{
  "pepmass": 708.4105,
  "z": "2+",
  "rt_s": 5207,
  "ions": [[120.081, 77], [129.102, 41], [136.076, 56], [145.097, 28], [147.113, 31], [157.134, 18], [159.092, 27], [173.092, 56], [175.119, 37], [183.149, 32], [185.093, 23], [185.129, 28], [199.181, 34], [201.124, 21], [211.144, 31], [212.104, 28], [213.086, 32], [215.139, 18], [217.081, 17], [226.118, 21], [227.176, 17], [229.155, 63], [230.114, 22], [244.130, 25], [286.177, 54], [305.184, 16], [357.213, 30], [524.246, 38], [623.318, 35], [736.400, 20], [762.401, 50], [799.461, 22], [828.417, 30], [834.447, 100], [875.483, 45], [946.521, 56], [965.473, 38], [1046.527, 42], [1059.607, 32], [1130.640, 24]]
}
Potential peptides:
#1 TALALAISQELGTK [99%]
PTMs: none
Molecular formula: C62H110N16O21
Calculated monoisotopic mass: 1414.8031 Da
Precursor mass error: +2.3 ppm
Matched intensity: 33%
Bonds covered: 8 of 13
Protein match: RuvB-like helicase (RVB1, A0ABP0AWQ5)
Position in protein: 78-91
Precursor neutral mass: 1414.806 Da
Peak annotations:
* 129.102 = y(1)-H2O+
* 145.097 = a(2)+
* 147.113 = y(1)+
* 173.092 = b(2)+
* 286.177 = b(3)+
* 305.184 = y(3)+
* 357.213 = b(4)+
* 762.401 = y(7)+
* 875.483 = y(8)+
* 946.521 = y(9)+
* 1059.607 = y(10)+
* 1130.640 = y(11)+

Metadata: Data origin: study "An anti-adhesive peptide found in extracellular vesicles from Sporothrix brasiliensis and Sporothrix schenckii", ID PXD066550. Organism of origin: Sporothrix sp. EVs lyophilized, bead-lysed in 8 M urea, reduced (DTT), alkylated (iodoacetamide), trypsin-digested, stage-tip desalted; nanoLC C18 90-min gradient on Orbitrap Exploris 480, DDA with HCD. Digestion enzyme: trypsin. For these measurements the instrument was Orbitrap Exploris 480 and fragmentation was done by HCD.